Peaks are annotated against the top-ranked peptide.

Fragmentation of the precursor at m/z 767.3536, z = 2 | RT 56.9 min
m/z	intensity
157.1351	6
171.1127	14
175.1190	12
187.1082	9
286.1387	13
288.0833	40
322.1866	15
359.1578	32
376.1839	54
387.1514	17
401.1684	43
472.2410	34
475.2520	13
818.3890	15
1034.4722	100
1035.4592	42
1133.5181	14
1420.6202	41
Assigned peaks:
y3	376.1839
y4	475.2520
y7	818.3890
y9	1034.4722
y10	1133.5181
y13	1420.6202
b2	171.1127
b3	286.1387
b4	401.1684
y3-NH3	359.1578
int(VS)	187.1082
int(GDD)	288.0833
int(GDDV)	387.1514
Match: IGDDVSEDDLVNDK
Est. probability: 90%
Other candidates: -
Mods: none
Monoisotopic mass: 1532.6842 Da
Precursor error: +5.5 ppm
Matched intensity: 79%
Protein match: AMP-dependent synthetase/ligase domain-containing protein (THAPSDRAFT_262242, B8BZX2)
Precursor neutral mass: 1532.693 Da
Residues the ladder does not order: S6-E7, D8-L10, N12-K14

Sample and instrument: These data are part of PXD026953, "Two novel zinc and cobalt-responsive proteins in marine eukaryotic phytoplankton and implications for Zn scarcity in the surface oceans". The study asks how marine diatoms respond at the proteome level to scarce zinc and cobalt, and identifies two Zn/Co responsive proteins (ZCRP-A and ZCRP-B). In this dataset, Thalassiosira pseudonana cultures grown with added zinc (no cobalt) or with a range of added cobalt (no zinc) were analysed by label-free global proteomics. The sample: organism: Thalassiosira pseudonana; strain: CCMP1335; material: whole cells; treatment: cobalt added (no zinc); time: log phase; medium: EDTA-buffered trace metal seawater medium. Protease for the digest: trypsin. The instrument was Q Exactive.